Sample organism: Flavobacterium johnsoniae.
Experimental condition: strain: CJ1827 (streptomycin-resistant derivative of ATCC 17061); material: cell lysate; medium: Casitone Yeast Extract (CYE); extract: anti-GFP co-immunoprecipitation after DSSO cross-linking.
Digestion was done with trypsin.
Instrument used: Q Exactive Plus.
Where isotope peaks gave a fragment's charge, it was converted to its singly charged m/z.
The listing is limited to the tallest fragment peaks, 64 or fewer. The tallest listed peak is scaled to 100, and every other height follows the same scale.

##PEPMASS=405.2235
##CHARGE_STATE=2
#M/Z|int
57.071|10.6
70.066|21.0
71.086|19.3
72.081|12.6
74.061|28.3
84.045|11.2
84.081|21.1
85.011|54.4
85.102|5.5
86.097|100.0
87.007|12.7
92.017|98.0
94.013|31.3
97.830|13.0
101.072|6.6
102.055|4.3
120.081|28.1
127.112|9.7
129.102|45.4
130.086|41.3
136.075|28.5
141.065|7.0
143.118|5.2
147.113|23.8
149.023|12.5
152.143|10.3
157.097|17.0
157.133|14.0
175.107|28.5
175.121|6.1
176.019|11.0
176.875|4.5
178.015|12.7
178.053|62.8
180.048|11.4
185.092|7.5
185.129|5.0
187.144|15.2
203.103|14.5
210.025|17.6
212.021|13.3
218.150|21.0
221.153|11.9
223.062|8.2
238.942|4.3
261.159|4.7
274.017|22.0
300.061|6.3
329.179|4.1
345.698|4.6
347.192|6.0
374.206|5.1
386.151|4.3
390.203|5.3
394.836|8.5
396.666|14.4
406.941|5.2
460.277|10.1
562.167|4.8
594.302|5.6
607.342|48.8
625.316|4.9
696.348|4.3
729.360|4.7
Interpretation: TTFLEAK
Conf.: 99%
Other possibilities: none
Formula: C37H60N8O12
Theoretical neutral mass: 808.4331 Da
Error: -0.8 ppm
Explained intensity: 40%
Cleavages seen: 5 of 6
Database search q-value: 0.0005
Residues the ladder does not order: none
Matched peaks: 74.061: a1+, 84.045: imm E-H2O, 84.081: imm K-NH3, 86.097: imm L/I, 102.055: imm E, 120.081: imm F, 129.102: y1-H2O+, 130.086: y1-NH3+, 147.113: y1+, 175.107: a2+, 185.092: b2-H2O+, 203.103: b2+, 218.150: y2+, 329.179: y3-H2O+, 345.698: y6-H2O++, 347.192: y3+, 390.203: FLE internal, 460.277: y4+, 607.342: y5+